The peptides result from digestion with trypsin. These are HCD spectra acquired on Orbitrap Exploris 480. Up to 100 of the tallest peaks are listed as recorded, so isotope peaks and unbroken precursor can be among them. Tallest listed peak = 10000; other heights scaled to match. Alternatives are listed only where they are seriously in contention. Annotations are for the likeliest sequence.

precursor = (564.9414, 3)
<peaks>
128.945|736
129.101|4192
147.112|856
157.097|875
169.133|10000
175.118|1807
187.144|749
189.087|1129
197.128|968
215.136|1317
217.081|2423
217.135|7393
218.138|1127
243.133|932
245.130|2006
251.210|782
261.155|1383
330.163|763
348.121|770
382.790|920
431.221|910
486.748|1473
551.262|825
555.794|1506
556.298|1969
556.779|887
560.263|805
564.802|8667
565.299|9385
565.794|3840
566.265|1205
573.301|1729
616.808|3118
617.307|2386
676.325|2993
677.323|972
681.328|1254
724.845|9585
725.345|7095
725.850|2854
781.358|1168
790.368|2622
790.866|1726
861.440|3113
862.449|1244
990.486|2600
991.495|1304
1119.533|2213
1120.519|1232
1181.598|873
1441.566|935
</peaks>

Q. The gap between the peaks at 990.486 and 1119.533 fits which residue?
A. Difference 129.047, in line with glutamate (E) (residue mass 129.043).

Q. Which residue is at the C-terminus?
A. Arginine, i.e. R.

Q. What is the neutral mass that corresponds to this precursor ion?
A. A neutral mass of 1691.802 Da follows from (m/z − 1.00728) × 3.

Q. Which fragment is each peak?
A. y13^2 = 724.845, a2 = 217.135, y13^2+i = 725.345, y11^2 = 616.808, y8 = 861.440, y6 = 676.325, y13^2+2i = 725.850, y14^2 = 790.368, y9 = 990.486, int(SE) = 217.081, y11^2+i = 617.307, y10 = 1119.533, b2 = 245.130, y1 = 175.118, y14^2+i = 790.866, y9-H2O^2 = 486.748, int(EI-CO) = 215.136, y9+i = 991.495, y12^2 = 681.328, y8+i = 862.449, y14-H2O^2 = 781.358, int(SE-CO) = 189.087, a2+i = 218.138, y6+i = 677.323, int(EI) = 243.133, y8^2 = 431.221, b10-NH3^2 = 551.262, y10^2 = 560.263, int(MSE) = 348.121, int(SEI) = 330.163

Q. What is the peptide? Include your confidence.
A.
1. LMSEIEEGKTEAAER | 99%

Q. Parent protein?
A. ABC transporter domain-containing protein (abcf-1, Q19554), residues 173 to 187.

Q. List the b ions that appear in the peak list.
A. b2.

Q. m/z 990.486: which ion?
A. m/z 990.486 represents y9, namely the last 9 residues (EGKTEAAER), charge 1+.